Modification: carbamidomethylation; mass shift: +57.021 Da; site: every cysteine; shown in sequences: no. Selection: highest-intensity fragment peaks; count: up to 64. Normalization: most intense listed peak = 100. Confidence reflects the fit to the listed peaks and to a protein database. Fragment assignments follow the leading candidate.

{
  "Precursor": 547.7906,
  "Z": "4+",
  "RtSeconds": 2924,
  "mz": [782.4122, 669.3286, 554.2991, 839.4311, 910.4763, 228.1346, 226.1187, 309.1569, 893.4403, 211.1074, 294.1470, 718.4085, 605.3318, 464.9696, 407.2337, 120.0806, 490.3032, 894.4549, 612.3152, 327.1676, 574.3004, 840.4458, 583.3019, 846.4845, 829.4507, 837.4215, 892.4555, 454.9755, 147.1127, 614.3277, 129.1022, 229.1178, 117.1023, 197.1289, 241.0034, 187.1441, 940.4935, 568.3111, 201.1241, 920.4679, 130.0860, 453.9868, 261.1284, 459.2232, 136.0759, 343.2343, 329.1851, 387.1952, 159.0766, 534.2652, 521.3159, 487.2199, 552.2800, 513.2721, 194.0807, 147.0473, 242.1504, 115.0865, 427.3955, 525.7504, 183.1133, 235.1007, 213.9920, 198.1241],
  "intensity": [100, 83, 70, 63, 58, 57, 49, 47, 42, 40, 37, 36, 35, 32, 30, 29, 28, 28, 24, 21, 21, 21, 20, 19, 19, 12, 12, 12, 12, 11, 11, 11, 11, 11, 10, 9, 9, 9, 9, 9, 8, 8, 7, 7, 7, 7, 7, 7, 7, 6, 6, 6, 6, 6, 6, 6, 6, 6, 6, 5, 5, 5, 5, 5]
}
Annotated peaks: 147.11: y(1), 294.15: y(2), 407.23: y(3), 554.30: y(4), 669.33: y(5), 782.41: y(6), 910.48: y(7), 228.13: b(2), 329.19: b(3), 614.33: b(5), 839.43: b(7), 583.30: b(10)^2+, 129.10: y(1)-H2O, 130.09: y(1)-NH3, 343.23: y(3)-CH4SO, 490.30: y(4)-CH4SO, 605.33: y(5)-CH4SO, 892.46: y(7)-H2O, 893.44: y(7)-NH3, 211.11: b(2)-NH3, 574.30: b(10)-H2O^2+, 198.12: int PQ-CO, 201.12: int LD-CO, 226.12: int PQ, 229.12: int LD, 242.15: int LQ, 261.13: int LM[Oxidation], 309.16: int PQT-H2O, 327.17: int PQT, 552.28: int PQPQT, 568.31: int PQTLQ, 120.08: imm F
Peptide call: VQTERPQPQTLQLDFLM[Oxidation]K
P(correct): 0.99
Modified residues: oxidation on M17
Formula: C96H158N26O30S
Monoisotopic mass: 2187.1358 Da
Mass error: -1.1 ppm
Explained intensity: 72%
Bond coverage: 12 of 17
Source protein: Dynactin subunit 6 (DCTN6, O00399)
Taxon: Homo sapiens
Precursor neutral mass: 2187.133 Da

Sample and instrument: Organism(s): Homo sapiens. Peptides were produced with trypsin as the protease. How were the ions fragmented? By HCD.